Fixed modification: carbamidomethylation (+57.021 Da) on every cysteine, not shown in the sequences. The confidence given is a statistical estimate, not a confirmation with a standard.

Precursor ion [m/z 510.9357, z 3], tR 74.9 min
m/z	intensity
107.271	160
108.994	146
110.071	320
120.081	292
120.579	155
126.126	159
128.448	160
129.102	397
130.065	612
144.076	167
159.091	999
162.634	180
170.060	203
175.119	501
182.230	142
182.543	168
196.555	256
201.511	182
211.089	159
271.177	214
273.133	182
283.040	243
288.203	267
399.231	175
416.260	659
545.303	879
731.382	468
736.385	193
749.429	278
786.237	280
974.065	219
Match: KDELVTNWEQIR, good
Modifications: none | Theoretical neutral mass: 1529.7838 Da | Explained intensity: 44% | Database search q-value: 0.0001 | Organism: Sparus aurata | Precursor neutral mass: 1529.785 Da | Order not fixed by the main ion series: K1-N7
Fragment ions: imm(W) = 159.091, y1 = 175.119, y2-NH3 = 271.177, y2 = 288.203, y3-NH3 = 399.231, y3 = 416.260, y4 = 545.303, y5 = 731.382

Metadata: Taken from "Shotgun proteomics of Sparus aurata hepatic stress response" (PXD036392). The sample originates from Sparus aurata. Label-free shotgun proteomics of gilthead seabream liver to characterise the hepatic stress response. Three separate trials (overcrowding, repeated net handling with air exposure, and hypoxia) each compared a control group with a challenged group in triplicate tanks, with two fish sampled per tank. Experimental condition: material: liver; trial: net handling; time: 45 days. Digestion was done with trypsin. The mass spectrometer was Q Exactive.